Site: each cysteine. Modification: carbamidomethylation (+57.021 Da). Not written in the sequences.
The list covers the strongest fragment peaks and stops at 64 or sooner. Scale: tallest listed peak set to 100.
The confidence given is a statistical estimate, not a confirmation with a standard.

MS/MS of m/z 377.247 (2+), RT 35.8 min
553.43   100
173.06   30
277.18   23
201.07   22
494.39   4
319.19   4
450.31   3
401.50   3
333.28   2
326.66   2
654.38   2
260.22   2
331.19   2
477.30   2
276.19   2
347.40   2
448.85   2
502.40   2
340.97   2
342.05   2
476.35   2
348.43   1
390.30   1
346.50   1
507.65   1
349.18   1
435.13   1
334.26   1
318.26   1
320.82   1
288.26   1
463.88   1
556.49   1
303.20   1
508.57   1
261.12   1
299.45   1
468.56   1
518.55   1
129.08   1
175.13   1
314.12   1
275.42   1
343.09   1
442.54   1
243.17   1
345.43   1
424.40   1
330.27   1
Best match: SIPPVLK
Certainty: doubtful, 30%
Runners-up: SLPPVIK [doubtful, 30%]; SLPPVLK [doubtful, 30%]; other [doubtful, 10%]
These differ only by I and L, which have the same mass.
Neutral mass: 752.479 Da
What each peak is for the leading candidate: 260.22 -> y2, 553.43 -> y5, 277.18 -> y5^2+, 201.07 -> b2, 494.39 -> b5, 173.06 -> a2

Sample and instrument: The sample material stems from Homo sapiens. Sample conditions: extract: chromatin immunoprecipitation, on-bead tryptic digest. The enzyme used for digestion was trypsin. Run on LTQ Orbitrap Velos, fragmented with CID. Fragment masses are of low resolution, good to about 0.5 m/z.